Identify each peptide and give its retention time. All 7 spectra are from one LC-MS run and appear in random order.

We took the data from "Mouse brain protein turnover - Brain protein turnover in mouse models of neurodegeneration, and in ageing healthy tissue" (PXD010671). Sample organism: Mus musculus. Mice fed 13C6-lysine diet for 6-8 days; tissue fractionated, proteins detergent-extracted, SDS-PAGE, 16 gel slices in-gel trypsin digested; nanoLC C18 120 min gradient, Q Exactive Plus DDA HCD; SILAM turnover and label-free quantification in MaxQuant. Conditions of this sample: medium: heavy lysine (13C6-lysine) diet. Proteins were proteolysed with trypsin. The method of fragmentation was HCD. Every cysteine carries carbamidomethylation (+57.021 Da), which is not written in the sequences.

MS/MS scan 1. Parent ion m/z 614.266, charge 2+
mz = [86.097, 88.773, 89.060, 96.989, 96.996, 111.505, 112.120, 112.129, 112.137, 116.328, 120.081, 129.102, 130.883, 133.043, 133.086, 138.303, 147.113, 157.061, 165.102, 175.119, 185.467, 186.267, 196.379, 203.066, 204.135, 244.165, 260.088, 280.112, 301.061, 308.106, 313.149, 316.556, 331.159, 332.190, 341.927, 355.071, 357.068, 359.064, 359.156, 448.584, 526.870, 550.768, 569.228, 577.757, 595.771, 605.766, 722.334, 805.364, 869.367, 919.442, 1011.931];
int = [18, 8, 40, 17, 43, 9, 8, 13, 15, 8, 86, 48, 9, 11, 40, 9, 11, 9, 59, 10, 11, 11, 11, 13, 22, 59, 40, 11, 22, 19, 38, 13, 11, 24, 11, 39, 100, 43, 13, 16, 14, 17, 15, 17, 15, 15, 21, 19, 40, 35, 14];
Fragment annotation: 147.113 (y1), 244.165 (y2), 722.334 (y6), 869.367 (y7), 203.066 (b2), 260.088 (b3), 359.156 (b4), 129.102 (y1-H2O), 331.159 (a4)
Potential peptides: {"SDGVM(ox)GEYEPK": "99%"}
Elution time: 29.7 minutes

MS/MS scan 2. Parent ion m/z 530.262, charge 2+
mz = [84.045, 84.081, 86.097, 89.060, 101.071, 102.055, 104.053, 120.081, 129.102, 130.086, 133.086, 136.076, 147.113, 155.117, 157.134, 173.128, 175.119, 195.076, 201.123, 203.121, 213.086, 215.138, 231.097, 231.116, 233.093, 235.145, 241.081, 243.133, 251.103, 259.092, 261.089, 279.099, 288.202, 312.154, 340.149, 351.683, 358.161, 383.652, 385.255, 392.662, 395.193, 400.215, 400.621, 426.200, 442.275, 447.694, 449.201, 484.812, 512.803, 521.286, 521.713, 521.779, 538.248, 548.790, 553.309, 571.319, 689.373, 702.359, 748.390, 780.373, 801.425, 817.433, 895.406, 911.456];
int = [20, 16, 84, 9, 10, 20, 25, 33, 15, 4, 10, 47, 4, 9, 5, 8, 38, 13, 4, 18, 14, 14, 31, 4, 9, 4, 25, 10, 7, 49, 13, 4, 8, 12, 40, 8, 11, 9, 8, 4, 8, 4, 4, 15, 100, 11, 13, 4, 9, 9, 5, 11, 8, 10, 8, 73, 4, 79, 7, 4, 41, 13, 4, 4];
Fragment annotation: 175.119 (y1), 288.202 (y2), 385.255 (y3), 442.275 (y4), 571.319 (y5), 702.359 (y6), 351.683 (y6++), 801.425 (y7), 259.092 (b2), 358.161 (b3), 553.309 (y5-H2O), 241.081 (b2-H2O), 340.149 (b3-H2O), 102.055 (a1), 231.097 (a2), 203.121 (int. VM-CO), 231.116 (int. VM), 233.093 (int. ME-CO), 261.089 (int. ME), 84.045 (imm E-H2O), 86.097 (imm L/I), 104.053 (imm M)
Potential peptides: {"EEVMEGPLR": "99%"}
Elution time: 37.8 minutes

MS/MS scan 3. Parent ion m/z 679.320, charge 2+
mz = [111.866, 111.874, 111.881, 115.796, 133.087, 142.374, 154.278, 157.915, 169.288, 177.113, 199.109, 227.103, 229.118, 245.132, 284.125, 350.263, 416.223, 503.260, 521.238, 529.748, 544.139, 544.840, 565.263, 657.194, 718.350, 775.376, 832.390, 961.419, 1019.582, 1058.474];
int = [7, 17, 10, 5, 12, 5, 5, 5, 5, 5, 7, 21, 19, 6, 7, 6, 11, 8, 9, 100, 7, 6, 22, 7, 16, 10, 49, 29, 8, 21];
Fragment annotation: 416.223 (y4), 503.260 (y5), 718.350 (y8), 775.376 (y9), 832.390 (y10), 961.419 (y11), 1058.474 (y12), 529.748 (y12++), 565.263 (y13++), 229.118 (b2), 521.238 (y12-NH3++), 199.109 (int. PE-CO), 227.103 (int. PE), 284.125 (int. DAP)
Potential peptides: {"LDAPEGGGGTSPSGR": "99%"}
Elution time: 27.1 minutes

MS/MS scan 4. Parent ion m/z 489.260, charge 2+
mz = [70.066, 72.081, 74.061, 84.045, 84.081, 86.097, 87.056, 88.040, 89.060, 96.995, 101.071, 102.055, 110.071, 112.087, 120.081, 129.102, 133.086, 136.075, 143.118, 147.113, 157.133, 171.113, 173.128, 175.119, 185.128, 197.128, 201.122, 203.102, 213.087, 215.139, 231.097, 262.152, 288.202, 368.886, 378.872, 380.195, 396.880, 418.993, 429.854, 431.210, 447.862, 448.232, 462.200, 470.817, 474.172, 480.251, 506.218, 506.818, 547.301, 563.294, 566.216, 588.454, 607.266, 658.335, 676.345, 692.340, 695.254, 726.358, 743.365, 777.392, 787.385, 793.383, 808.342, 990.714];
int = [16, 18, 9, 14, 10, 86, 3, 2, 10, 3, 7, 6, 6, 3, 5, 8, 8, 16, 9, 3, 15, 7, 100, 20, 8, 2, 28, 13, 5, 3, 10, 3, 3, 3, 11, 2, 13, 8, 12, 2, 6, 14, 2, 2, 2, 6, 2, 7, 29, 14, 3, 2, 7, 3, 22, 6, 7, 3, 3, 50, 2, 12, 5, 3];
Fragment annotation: 175.119 (y1), 288.202 (y2), 448.232 (y3), 547.301 (y4), 676.345 (y5), 777.392 (y6), 201.122 (b2), 431.210 (b4), 658.335 (y5-H2O), 380.195 (y6-H2O++), 173.128 (a2), 480.251 (p-H2O++), 197.128 (int. LT-H2O), 203.102 (int. TE-CO), 213.087 (int. TE-H2O), 215.139 (int. LT), 231.097 (int. TE), 72.081 (imm V), 74.061 (imm T), 84.045 (imm E-H2O), 86.097 (imm L/I), 102.055 (imm E), 112.087 (imm R-NH3)
Potential peptides: {"SLTEVCLR": "99%"}
Elution time: 38.9 minutes

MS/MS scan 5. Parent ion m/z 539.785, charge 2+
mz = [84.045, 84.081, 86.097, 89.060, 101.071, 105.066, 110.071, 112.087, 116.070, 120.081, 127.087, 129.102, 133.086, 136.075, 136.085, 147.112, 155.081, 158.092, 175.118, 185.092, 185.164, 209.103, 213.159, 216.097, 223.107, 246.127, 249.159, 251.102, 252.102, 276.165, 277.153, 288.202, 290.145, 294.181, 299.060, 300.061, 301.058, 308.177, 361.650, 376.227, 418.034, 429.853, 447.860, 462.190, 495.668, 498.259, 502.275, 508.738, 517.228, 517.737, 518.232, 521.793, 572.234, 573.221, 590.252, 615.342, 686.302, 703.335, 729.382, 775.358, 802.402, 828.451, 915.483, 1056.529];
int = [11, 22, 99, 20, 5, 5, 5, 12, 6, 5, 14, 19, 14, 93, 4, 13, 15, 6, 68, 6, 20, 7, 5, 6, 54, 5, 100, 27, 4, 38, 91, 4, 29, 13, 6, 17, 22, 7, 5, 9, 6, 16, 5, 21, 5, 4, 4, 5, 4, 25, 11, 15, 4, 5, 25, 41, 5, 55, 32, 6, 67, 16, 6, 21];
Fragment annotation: 175.118 (y1), 290.145 (y2), 462.190 (y4), 590.252 (y5), 703.335 (y6), 802.402 (y7), 915.483 (y8), 277.153 (b2), 376.227 (b3), 158.092 (y1-NH3), 572.234 (y5-H2O), 573.221 (y5-NH3), 686.302 (y6-NH3), 249.159 (a2), 185.164 (int. LV-CO), 213.159 (int. LV), 84.045 (imm Q-NH3), 86.097 (imm L/I), 101.071 (imm Q), 112.087 (imm R-NH3), 136.075 (imm Y)
Potential peptides: {"YLVIQGDDR": "90%"}
Elution time: 38.1 minutes

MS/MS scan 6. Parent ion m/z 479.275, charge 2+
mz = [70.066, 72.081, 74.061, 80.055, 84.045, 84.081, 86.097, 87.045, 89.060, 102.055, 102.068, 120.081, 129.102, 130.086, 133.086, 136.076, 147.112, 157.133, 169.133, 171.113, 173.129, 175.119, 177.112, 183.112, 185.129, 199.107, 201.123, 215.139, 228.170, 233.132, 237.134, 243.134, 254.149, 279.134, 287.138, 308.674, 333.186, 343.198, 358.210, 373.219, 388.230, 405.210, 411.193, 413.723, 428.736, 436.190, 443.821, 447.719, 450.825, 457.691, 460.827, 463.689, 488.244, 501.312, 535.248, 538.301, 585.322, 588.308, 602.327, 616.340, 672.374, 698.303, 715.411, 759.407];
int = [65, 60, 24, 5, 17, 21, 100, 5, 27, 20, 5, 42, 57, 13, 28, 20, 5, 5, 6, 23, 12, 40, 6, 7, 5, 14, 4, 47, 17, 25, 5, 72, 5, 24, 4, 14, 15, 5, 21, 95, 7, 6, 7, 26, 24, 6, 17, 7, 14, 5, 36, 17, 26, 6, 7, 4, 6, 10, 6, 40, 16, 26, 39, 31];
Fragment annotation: 175.119 (y1), 373.219 (y3), 488.244 (y4), 616.340 (y5), 308.674 (y5++), 715.411 (y6), 358.210 (y6++), 243.134 (b2), 585.322 (b5), 413.723 (y7-H2O++), 215.139 (a2), 228.170 (int. VK), 343.198 (int. VKD), 70.066 (imm P), 72.081 (imm V), 74.061 (imm T), 84.045 (imm E-H2O), 84.081 (imm K-NH3), 86.097 (imm L/I), 102.055 (imm E)
Potential peptides: {"LEVKDPTR": "98%"}
Probable second peptide in the scan: TPSGNLVNR, 2+, precursor 479.26. Ions: 199.107 (b2), 388.230 (y3), 501.312 (y4), 672.374 (y6), 759.407 (y7)
Elution time: 31.4 minutes

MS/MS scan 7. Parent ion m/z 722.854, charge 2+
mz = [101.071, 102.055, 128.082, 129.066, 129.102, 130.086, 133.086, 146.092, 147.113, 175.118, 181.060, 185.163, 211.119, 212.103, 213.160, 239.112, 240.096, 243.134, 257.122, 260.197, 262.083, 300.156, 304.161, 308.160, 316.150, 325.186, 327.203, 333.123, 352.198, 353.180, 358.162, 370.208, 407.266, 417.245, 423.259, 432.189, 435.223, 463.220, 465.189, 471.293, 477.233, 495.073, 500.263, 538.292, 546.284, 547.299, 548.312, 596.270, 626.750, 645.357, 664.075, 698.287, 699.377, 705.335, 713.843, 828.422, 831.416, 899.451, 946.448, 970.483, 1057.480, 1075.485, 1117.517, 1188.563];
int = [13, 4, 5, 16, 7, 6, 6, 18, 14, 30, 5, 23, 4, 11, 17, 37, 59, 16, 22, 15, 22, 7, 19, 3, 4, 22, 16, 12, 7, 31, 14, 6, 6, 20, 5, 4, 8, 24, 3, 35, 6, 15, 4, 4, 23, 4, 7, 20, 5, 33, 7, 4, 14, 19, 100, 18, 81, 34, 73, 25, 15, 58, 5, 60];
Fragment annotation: 175.118 (y1), 304.161 (y2), 417.245 (y3), 546.284 (y4), 645.357 (y5), 831.416 (y7), 946.448 (y8), 1075.485 (y9), 1188.563 (y10), 257.122 (b2), 370.208 (b3), 1057.480 (y9-H2O), 239.112 (b2-H2O), 240.096 (b2-NH3), 352.198 (b3-H2O), 353.180 (b3-NH3), 596.270 (b5-H2O), 101.071 (a1), 713.843 (p-H2O++), 243.134 (int. LE), 358.162 (int. LED), 102.055 (imm E)
Potential peptides: {"QQLEDGEVEIER": "99%"}
Elution time: 35.2 minutes